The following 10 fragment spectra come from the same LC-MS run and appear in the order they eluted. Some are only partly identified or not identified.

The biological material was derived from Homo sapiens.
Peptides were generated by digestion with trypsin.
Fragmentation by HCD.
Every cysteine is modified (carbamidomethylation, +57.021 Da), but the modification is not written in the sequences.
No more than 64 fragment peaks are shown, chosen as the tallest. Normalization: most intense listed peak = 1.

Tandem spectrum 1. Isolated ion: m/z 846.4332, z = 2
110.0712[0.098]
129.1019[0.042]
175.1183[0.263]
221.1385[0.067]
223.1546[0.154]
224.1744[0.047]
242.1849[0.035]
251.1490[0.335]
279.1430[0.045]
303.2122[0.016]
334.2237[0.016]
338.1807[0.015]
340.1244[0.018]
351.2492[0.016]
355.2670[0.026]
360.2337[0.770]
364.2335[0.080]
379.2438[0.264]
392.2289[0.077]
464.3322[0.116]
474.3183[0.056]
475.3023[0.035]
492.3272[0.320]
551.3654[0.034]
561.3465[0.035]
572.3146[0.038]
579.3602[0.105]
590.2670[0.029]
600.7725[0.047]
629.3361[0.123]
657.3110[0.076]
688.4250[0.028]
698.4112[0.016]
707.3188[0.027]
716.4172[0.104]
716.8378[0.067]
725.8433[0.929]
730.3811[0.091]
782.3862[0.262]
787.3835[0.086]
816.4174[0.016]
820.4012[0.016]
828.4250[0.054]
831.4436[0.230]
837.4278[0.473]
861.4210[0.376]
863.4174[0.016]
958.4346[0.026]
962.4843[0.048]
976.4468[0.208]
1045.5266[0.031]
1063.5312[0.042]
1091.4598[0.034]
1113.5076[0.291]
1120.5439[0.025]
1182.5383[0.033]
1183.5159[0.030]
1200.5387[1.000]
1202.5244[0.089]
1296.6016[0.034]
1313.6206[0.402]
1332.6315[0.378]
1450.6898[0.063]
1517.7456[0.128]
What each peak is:
y1 +R 175.1183
y2 +K 303.2122
y3 +G 360.2337
y5 +PD 572.3146
y6 +G 629.3361
y7 +T 730.3811
y8 +M 861.4210
y9 +D 976.4468
y10 +H 1113.5076
y11 +S 1200.5387
y11^2 600.7725
y12 +I 1313.6206
y12^2 657.3110
y13 +H 1450.6898
y13^2 725.8433
y14^2 +L 782.3862
b2 +KL 242.1849
b3 +H 379.2438
b4 +I 492.3272
b5 +S 579.3602
b6 +H 716.4172
b7 +D 831.4436
b8 +M 962.4843
b9 +T 1063.5312
b10 +G 1120.5439
b12 +PD 1332.6315
b14 +GK 1517.7456
y9-H2O 958.4346
y11-NH3 1183.5159
y12-NH3 1296.6016
y13-H2O^2 716.8378
b2-H2O 224.1744
b4-H2O 474.3183
b4-NH3 475.3023
b5-H2O 561.3465
b6-H2O 698.4112
b9-H2O 1045.5266
a3 351.2492
a4 464.3322
a5 551.3654
a6 688.4250
prec-H2O^2 837.4278
internal LH-CO 223.1546
internal LH 251.1490
internal HIS 338.1807
internal SHD 340.1244
internal LHI 364.2335
imm(H) 110.0712
First choice: KLHISHDMTGPDGKR
Assignment confidence: 0.99
Share of listed intensity explained: 93% | Bond coverage: 13 of 14

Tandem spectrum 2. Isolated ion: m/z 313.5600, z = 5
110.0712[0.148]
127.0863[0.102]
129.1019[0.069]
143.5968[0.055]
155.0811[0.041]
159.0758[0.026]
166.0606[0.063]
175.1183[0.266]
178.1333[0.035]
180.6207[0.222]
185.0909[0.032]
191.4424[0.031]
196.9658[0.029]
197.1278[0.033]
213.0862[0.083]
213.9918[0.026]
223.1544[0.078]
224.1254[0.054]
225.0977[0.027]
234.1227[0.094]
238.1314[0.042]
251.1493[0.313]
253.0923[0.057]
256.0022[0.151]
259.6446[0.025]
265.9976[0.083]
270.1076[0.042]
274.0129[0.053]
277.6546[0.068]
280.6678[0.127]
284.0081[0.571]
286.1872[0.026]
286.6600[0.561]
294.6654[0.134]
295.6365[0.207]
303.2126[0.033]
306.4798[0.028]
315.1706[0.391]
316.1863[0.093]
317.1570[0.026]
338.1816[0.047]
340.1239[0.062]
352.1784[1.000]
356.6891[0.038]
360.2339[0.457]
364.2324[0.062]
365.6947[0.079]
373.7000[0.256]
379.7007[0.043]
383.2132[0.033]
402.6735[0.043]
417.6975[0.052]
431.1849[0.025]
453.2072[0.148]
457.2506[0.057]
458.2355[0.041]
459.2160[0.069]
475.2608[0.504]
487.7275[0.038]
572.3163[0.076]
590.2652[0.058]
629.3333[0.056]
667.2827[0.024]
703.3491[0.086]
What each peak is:
y1 +R 175.1183
y2 +K 303.2126
y3 +G 360.2339
y3^2 180.6207
y4 +D 475.2608
y4^2 238.1314
y5 +P 572.3163
y5^2 286.6600
y5^3 191.4424
y6 +G 629.3333
y6^2 315.1706
y7^2 +T 365.6947
b2 +LH 251.1493
b3 +I 364.2324
b5^2 +SH 294.6654
b6 +D 703.3491
b6^2 352.1784
b7^2 +M 417.6975
y2-NH3 286.1872
y2-NH3^2 143.5968
y4-H2O 457.2506
y4-NH3 458.2355
y5-H2O^2 277.6546
y7-H2O^2 356.6891
b8-H2O^2 459.2160
b9-H2O^2 487.7275
a2 223.1544
internal GP-CO 127.0863
internal GP 155.0811
internal TG 159.0758
internal PD-CO 185.0909
internal PD 213.0862
internal SH 225.0977
internal HD 253.0923
internal GPD 270.1076
internal HIS 338.1816
internal SHD 340.1239
internal ISHD 453.2072
imm(H) 110.0712
First choice: LHISHDMTGPDGKR
Assignment confidence: 0.99
Share of listed intensity explained: 72% | Bond coverage: 11 of 13

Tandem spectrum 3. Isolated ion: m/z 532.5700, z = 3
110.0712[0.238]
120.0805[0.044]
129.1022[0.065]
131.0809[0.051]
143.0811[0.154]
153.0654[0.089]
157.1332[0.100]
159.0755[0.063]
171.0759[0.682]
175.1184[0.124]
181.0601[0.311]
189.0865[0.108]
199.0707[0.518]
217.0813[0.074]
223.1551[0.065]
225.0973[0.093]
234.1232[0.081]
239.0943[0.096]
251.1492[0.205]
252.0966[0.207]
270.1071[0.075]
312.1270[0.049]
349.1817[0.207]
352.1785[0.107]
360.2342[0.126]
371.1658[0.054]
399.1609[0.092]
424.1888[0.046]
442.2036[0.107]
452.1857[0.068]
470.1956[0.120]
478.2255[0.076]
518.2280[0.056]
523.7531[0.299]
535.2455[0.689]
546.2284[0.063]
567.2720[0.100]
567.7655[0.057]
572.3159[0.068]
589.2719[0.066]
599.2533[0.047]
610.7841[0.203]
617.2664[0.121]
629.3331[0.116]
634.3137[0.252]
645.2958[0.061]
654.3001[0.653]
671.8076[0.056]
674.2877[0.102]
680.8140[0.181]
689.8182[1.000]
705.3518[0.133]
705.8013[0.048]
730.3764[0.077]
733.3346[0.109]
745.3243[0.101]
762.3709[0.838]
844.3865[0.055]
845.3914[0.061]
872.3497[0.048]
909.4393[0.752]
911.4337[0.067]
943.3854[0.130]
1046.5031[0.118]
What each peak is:
y1 +R 175.1184
y3 +SS 349.1817
y4 +E 478.2255
y5 +G 535.2455
y6 +V 634.3137
y7 +A 705.3518
y8 +G 762.3709
y9 +F 909.4393
y10 +H 1046.5031
y10^2 523.7531
y11^2 +S 567.2720
y12^2 +S 610.7841
y13^2 +S 654.3001
y14^2 +A 689.8182
y15^2 +S 733.3346
y13-H2O^2 645.2958
y14-H2O^2 680.8140
internal SA-CO 131.0809
internal SA 159.0755
internal ES-CO 189.0865
internal ES-H2O 199.0707
internal ES 217.0813
internal SH 225.0973
internal SSH 312.1270
internal SSSH 399.1609
imm(H) 110.0712
imm(F) 120.0805
First choice: [Carbamyl]-SSASSSHFGAVGESSR
Assignment confidence: 0.99
Share of listed intensity explained: 63% | Bond coverage: 14 of 15

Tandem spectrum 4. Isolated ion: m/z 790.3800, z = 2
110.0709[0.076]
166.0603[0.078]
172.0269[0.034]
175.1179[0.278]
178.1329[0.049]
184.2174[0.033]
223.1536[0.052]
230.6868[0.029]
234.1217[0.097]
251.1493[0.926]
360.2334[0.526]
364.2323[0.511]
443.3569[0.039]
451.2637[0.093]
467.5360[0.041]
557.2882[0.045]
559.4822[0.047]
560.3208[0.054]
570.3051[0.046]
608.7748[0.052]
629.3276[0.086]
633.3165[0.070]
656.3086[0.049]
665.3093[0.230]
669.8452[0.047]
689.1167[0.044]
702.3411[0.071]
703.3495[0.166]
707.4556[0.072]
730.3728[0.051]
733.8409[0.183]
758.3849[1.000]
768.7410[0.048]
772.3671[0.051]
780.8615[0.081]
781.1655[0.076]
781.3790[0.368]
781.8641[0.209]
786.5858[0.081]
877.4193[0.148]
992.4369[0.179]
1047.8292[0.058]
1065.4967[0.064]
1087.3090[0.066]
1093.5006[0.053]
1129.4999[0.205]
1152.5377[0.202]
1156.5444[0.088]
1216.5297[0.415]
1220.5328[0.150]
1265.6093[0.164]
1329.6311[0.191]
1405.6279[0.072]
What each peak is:
y1 +R 175.1179
y3 +GK 360.2334
y6 +GPD 629.3276
y7 +T 730.3728
y8 +M[Oxidation] 877.4193
y9 +D 992.4369
y10 +H 1129.4999
y11 +S 1216.5297
y11^2 608.7748
y12 +I 1329.6311
y12^2 665.3093
y13^2 +H 733.8409
b2 +LH 251.1493
b3 +I 364.2323
b4 +S 451.2637
b6 +HD 703.3495
b11 1220.5328
b13 +GK 1405.6279
y10-CH4SO 1065.4967
y11-CH4SO 1152.5377
y12-CH4SO 1265.6093
y12-CH4SO^2 633.3165
y12-H2O^2 656.3086
b5-H2O 570.3051
a2 223.1536
prec-CH4SO^2 758.3849
prec-H2O^2 781.3790
prec-NH3^2 781.8641
imm(H) 110.0709
First choice: LHISHDM[Oxidation]TGPDGKR
Assignment confidence: 0.99
Share of listed intensity explained: 83% | Bond coverage: 10 of 13

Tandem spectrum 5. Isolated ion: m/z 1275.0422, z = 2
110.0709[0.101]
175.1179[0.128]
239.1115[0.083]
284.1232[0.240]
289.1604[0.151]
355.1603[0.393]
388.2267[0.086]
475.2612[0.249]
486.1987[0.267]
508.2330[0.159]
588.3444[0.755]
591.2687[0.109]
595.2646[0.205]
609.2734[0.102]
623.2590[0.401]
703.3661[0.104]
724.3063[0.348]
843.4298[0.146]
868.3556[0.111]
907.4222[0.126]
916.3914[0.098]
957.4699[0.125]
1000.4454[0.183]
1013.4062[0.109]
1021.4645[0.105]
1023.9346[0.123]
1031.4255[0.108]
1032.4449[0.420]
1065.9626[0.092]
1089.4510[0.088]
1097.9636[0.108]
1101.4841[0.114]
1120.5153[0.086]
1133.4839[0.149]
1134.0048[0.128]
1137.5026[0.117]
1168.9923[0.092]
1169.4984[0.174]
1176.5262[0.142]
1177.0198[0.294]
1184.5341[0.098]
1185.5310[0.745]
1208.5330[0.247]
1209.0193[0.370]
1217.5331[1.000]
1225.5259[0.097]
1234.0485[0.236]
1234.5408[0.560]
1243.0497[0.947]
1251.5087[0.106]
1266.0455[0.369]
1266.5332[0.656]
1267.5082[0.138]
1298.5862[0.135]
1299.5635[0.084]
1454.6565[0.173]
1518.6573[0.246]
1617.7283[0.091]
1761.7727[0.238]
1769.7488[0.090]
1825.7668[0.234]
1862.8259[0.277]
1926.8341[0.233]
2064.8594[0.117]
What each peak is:
y1 +R 175.1179
y2 +N 289.1604
y3 +V 388.2267
y4 +S 475.2612
y5 +L 588.3444
y6 +D 703.3661
y8 +GM[Oxidation] 907.4222
y9 +N 1021.4645
y10 +Y 1184.5341
y11 +N 1298.5862
y13 +GY 1518.6573
y16 +GSY 1825.7668
y17 +T 1926.8341
y18^2 +H 1032.4449
y19^2 +M 1097.9636
y20^2 +A 1133.4839
y21^2 +A 1168.9923
y22^2 +P 1217.5331
b3 +DPA 284.1232
b4 +A 355.1603
b5 +M 486.1987
b6 +H 623.2590
b7 +T 724.3063
b9 +GS 868.3556
b10 +Y 1031.4255
b12 +GY 1251.5087
y8-CH4SO 843.4298
y9-CH4SO 957.4699
y13-CH4SO 1454.6565
y14-CH4SO 1617.7283
y16-CH4SO 1761.7727
y17-CH4SO 1862.8259
y18-CH4SO^2 1000.4454
y18-NH3^2 1023.9346
y19-CH4SO^2 1065.9626
y19-NH3^2 1089.4510
y20-CH4SO^2 1101.4841
y22-CH4SO^2 1185.5310
y22-H2O^2 1208.5330
y22-NH3^2 1209.0193
b10-H2O 1013.4062
a6 595.2646
prec-CH4SO^2 1243.0497
prec-H2O^2 1266.0455
prec-NH3^2 1266.5332
internal HT 239.1115
internal PAAMH 508.2330
imm(H) 110.0709
y21^2+i 1169.4984
First choice: DPAAMHTGSYGYNYNGM[Oxidation]DLSVNR
Assignment confidence: 0.99
Share of listed intensity explained: 84% | Bond coverage: 19 of 22

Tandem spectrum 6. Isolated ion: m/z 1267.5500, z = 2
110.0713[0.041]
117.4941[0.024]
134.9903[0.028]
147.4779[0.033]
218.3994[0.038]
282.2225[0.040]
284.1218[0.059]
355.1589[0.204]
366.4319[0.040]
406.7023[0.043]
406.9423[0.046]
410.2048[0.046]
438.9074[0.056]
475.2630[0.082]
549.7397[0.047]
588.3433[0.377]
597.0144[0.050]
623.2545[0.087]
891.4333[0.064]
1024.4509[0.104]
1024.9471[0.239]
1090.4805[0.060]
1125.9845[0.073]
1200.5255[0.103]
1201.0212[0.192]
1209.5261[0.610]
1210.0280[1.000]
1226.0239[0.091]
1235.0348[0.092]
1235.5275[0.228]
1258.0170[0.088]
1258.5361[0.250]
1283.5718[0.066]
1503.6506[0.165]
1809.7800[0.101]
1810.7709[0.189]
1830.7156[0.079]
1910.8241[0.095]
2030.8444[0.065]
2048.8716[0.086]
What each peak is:
y4 475.2630
y5 +L 588.3433
y8 +GMD 891.4333
y11 +NYN[Deamidated] 1283.5718
y13 +GY 1503.6506
y16 +GSY 1810.7709
y18 +HT 2048.8716
y18^2 1024.9471
y19^2 +M 1090.4805
y20^2 +A 1125.9845
y22^2 +PA 1210.0280
b3 +DPA 284.1218
b4 +A 355.1589
b6 +MH 623.2545
y18-H2O 2030.8444
y22-H2O^2 1201.0212
prec-H2O^2 1258.5361
imm(H) 110.0713
First choice: DPAAMHTGSYGYNYN[Deamidated]GMDLSVNR
Assignment confidence: 0.80
Not ruled out: DPAAMHTGSYGYN[Deamidated]YNGMDLSVNR (prob. 0.10)
Localization is not certain.

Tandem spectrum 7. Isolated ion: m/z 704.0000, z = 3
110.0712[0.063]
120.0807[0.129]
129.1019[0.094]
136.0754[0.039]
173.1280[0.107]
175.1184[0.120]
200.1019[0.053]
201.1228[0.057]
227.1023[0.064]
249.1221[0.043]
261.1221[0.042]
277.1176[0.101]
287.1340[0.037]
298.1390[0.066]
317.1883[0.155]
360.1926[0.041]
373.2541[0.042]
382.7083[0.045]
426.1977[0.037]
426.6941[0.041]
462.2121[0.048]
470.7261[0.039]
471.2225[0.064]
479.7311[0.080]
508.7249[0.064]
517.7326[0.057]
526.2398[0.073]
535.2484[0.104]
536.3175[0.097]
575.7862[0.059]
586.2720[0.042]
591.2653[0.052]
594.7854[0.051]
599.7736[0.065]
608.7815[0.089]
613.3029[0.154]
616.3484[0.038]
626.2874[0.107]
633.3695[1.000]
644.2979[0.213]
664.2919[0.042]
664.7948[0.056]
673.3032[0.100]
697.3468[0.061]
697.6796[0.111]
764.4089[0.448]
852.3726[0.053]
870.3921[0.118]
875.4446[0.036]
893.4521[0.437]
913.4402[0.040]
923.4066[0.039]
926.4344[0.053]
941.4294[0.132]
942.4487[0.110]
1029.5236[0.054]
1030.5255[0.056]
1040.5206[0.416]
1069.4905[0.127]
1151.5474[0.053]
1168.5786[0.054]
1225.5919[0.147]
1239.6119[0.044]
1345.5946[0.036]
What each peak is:
y1 +R 175.1184
y3 +VV 373.2541
y4 +Y 536.3175
y5 +P 633.3695
y5^2 317.1883
y6 +M 764.4089
y6^2 382.7083
y7 +E 893.4521
y8 +F 1040.5206
y9 +Q 1168.5786
y10 +A 1239.6119
y15^2 926.4344
b5 644.2979
b7 +PE 870.3921
b8 +A 941.4294
b8^2 471.2225
b9 +Q 1069.4905
b9^2 535.2484
b10^2 +F 608.7815
b11 +E 1345.5946
b11^2 673.3032
y5-NH3 616.3484
y7-H2O 875.4446
y9-NH3 1151.5474
y9-H2O^2 575.7862
b5-H2O 626.2874
b7-H2O^2 426.6941
b8-H2O^2 462.2121
b9-H2O^2 526.2398
b10-H2O^2 599.7736
b11-H2O^2 664.2919
b11-NH3^2 664.7948
a8 913.4402
internal AQ 200.1019
internal PE 227.1023
internal FE-CO 249.1221
internal PY 261.1221
internal FE 277.1176
internal PEA 298.1390
internal PYV 360.1926
internal PEAQ 426.1977
imm(F) 120.0807
imm(Y) 136.0754
First choice: EKDRDPEAQFEMPYVVR selected as M+1
Assignment confidence: 0.90
Share of listed intensity explained: 77% | Bond coverage: 11 of 16

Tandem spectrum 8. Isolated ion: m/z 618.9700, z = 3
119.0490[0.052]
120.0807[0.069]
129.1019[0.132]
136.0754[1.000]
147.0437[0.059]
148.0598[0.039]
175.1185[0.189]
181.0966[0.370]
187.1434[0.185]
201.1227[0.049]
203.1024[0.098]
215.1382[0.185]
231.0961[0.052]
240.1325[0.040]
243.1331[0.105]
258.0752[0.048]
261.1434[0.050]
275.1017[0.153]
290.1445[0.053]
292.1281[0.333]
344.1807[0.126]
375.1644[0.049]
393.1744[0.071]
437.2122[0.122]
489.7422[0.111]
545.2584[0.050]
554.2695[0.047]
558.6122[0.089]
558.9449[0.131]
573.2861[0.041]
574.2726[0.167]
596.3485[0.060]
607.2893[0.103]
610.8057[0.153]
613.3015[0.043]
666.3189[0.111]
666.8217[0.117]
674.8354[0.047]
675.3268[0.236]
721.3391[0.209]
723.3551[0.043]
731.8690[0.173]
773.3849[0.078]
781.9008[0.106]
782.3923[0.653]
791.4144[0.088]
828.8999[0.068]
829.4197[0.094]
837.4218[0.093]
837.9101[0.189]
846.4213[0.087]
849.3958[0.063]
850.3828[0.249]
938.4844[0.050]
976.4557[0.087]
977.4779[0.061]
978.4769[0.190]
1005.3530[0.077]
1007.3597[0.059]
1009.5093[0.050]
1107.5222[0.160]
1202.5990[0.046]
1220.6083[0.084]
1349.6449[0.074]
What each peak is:
y1 +R 175.1185
y2 +N[Deamidated] 290.1445
y3 +F 437.2122
y4 +H 574.2726
y5 +F 721.3391
y6 +E 850.3828
y7 +K 978.4769
y7^2 489.7422
y8 +E 1107.5222
y9 +L 1220.6083
y9^2 610.8057
y10 +E 1349.6449
y10^2 675.3268
y11^2 +L 731.8690
y12^2 +T 782.3923
y13^2 +Q 846.4213
b2 +YQ 292.1281
b3 +T 393.1744
y8-H2O^2 545.2584
y9-H2O 1202.5990
y10-H2O^2 666.3189
y11-NH3^2 723.3551
y12-H2O^2 773.3849
y13-H2O^2 837.4218
y13-NH3^2 837.9101
b2-NH3 275.1017
b3-H2O 375.1644
prec-NH3^3 613.3015
internal TL-CO 187.1434
internal TL 215.1382
internal LE 243.1331
internal TLE 344.1807
imm(F) 120.0807
imm(Y) 136.0754
y10-H2O^2+i 666.8217
First choice: YQTLELEKEFHFN[Deamidated]R
Assignment confidence: 0.99
Share of listed intensity explained: 72% | Bond coverage: 13 of 13

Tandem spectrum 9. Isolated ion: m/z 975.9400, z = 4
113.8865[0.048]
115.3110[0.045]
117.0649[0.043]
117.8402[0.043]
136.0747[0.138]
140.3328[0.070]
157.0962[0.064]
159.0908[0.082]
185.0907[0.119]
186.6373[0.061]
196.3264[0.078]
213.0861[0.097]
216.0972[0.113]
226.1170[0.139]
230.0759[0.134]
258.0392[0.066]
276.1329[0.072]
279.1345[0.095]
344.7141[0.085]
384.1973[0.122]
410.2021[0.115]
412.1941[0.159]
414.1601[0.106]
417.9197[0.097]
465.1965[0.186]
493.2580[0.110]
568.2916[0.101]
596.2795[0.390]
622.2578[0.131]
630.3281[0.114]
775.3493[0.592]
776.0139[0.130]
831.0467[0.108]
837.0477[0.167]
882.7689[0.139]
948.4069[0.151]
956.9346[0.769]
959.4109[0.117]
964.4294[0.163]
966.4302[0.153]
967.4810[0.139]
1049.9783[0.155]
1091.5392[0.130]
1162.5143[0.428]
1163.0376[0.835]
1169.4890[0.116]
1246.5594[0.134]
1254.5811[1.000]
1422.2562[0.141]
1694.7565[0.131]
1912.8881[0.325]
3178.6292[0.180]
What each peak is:
y5 493.2580
y6 +H 630.3281
y10 1091.5392
y18 1912.8881
y18^2 956.9346
y19^2 +W 1049.9783
y22^2 +PGA 1162.5143
y22^3 775.3493
y24^2 +PS 1254.5811
b2 +DN 230.0759
y18-NH3^2 948.4069
b4-H2O 414.1601
b10-H2O 959.4109
internal PS-CO 157.0962
internal PS 185.0907
internal NT 216.0972
internal PGA 226.1170
internal PSPGA 410.2021
internal PGAW 412.1941
internal PSPGAW 596.2795
imm(Y) 136.0747
imm(W) 159.0908
First choice: DNTTGSNSSLN[Deamidated]TSLPSPGAWPYSASDNSFTNVHSTSAK
Assignment confidence: 0.30
Not ruled out: DNTTGSN[Deamidated]SSLNTSLPSPGAWPYSASDNSFTNVHSTSAK (prob. 0.15); DNTTGSNSSLNTSLPSPGAWPYSASDNSFTNVHSTSAK selected as M+1 (prob. 0.15); something else (prob. 0.40)

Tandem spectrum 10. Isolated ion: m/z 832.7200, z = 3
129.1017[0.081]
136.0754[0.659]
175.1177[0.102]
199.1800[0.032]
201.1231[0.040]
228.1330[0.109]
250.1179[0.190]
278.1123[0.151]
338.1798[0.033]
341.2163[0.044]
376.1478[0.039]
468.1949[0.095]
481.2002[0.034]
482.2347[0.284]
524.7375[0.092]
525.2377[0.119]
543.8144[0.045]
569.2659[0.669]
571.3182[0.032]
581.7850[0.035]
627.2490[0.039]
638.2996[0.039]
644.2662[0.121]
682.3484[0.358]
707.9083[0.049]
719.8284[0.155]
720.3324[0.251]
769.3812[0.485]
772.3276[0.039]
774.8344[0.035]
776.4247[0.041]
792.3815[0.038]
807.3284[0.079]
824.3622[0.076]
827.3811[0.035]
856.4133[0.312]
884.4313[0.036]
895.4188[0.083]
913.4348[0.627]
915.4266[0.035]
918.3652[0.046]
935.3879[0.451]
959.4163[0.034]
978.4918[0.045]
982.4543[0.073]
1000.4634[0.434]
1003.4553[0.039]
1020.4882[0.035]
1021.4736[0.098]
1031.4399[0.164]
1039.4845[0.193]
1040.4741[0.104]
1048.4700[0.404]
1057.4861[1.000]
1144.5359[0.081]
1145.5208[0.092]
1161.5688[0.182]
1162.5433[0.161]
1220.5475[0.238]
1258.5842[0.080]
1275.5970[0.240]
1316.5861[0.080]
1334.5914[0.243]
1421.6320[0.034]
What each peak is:
y1 +R 175.1177
y2 +Y 338.1798
y4 +GS 482.2347
y5 +S 569.2659
y6 +L 682.3484
y7 +S 769.3812
y8 +S 856.4133
y9 +G 913.4348
y10 +S 1000.4634
y11 +G 1057.4861
y12 +Y 1220.5475
y13 +N 1334.5914
b6 644.2662
b7 +Y 807.3284
b8 +Q 935.3879
b9 +L 1048.4700
b11 +LN 1275.5970
y9-H2O 895.4188
y10-H2O 982.4543
y11-H2O 1039.4845
y13-H2O 1316.5861
b8-NH3 918.3652
b9-NH3 1031.4399
b10-NH3 1144.5359
b12-NH3 1421.6320
internal SL 201.1231
internal LN 228.1330
internal NY-CO 250.1179
internal NY 278.1123
internal LLN 341.2163
internal PDY 376.1478
internal PNGPD 481.2002
imm(Y) 136.0754
First choice: YPNGPDYQLLNYGSGSSLSGSYR selected as M+1
Assignment confidence: 0.90
Share of listed intensity explained: 78% | Bond coverage: 16 of 22